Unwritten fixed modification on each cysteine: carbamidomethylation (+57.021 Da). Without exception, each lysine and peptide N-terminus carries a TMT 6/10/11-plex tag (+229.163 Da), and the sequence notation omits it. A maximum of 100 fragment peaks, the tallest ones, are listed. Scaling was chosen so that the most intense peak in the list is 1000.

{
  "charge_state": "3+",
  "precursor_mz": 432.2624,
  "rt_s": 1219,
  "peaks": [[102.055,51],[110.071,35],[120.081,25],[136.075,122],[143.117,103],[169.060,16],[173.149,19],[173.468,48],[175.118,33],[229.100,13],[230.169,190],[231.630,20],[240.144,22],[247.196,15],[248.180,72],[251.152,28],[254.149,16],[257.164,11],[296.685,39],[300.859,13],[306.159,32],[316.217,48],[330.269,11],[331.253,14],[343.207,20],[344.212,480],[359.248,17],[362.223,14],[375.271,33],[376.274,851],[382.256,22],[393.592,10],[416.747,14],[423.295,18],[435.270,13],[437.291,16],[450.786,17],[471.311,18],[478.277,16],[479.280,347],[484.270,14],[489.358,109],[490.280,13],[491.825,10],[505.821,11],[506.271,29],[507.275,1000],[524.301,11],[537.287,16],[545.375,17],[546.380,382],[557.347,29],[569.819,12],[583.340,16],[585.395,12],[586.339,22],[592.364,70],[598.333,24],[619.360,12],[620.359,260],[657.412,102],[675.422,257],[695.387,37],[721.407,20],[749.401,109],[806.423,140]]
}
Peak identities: 507.28 = b(2)+, 376.27 = y(1)+, 344.21 = b(1)+, 546.38 = y(3)+, 479.28 = a(2)+, 620.36 = b(3)+, 675.42 = y(4)+, 230.17 = whole tag, 806.42 = b(5)+, 136.08 = immonium Y, 749.40 = b(4)+, 489.36 = y(2)+, 657.41 = y(4)-H2O+, 592.36 = a(3)+, 102.06 = immonium E, 316.22 = a(1)+, 721.41 = a(4)+, 359.25 = y(1)-NH3+
First choice: NYIEGIK - 0.99
Formula: C54[13C]8H101N11[15N]2O16; Calculated mass: 1293.7698 Da; Mass error: -3.4 ppm; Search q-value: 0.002; Protein match: Glutamate carboxypeptidase-like protein (CTHT_0040340, G0S9Y6); Location: 539-545; Order taken from the database: none

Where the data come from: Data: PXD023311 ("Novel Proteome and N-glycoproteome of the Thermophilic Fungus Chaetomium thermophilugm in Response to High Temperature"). The sample analysed here came from Thermochaetoides thermophila. Conditions of this sample: strain: CGMCC 3.17990; material: mycelium; medium: CCM medium; time: 3 days growth; temperature: 30, 50 and 55 °C mixed in one TMT set; fraction: 8. The digestion used trypsin. Fragmentation by HCD; spectra measured on Q Exactive Plus.